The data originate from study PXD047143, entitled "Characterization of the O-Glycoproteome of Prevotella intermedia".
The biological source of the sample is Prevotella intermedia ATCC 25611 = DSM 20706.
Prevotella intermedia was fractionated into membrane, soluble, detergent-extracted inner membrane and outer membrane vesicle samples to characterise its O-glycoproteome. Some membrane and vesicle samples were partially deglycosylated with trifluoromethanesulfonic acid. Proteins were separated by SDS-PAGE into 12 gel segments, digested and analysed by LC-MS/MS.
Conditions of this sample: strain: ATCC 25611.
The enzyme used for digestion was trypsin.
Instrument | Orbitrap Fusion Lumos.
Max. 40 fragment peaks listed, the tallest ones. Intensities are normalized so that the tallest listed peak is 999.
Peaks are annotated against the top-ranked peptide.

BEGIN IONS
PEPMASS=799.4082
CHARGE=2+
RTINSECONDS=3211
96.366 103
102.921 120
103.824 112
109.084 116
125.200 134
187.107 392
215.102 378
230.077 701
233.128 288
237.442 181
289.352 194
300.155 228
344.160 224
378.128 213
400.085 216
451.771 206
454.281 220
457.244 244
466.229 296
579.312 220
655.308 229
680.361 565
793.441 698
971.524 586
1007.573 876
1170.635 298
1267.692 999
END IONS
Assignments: 466.229: y4; 579.312: y5 +I; 680.361: y6 +T; 793.441: y7 +I; 1007.573: y9 +TI; 1170.635: y10 +Y; 1267.692: y11 +P; 230.077: b2 +DN
Possible peptides:
* DNTPYTIITIGFDK: 50%
* DNTPYTIITLGFDK: 50%
These differ only by I and L, which have the same mass.